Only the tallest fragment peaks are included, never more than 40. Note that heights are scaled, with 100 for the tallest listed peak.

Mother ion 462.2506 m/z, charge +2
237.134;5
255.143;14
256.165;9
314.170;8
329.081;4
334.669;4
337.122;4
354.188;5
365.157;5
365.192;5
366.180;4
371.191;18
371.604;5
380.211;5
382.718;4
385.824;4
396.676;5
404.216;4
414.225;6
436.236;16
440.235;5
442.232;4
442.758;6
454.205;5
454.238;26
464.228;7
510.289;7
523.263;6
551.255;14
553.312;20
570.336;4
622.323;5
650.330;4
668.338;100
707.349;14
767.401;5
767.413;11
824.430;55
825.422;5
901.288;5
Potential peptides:
1) VGVDVAQHV (confidence 0.99)
PTMs: none | Share of listed intensity explained: 63% | Cleavages seen: 6 of 8 | Source protein: Trifunctional enzyme subunit alpha, mitochondrial (Hadha, Q8BMS1) | Residues: 591-599 | Species: Mus musculus | Residues whose order the peaks leave open: A6-Q7, H8-V9
Peak identities:
255.143 y2
454.238 y4
553.312 y5
668.338 y6
334.669 y6++
767.401 y7
824.430 y8
256.165 b3
371.191 b4
237.134 y2-H2O
365.192 y3-H2O
366.180 y3-NH3
650.330 y6-H2O
314.170 int VDV

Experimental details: The sample was taken from Mus musculus. Sample details: material: plasma; extract: endogenous peptide extract. No protease was added before measurement. What were the spectra measured on? timsTOF HT.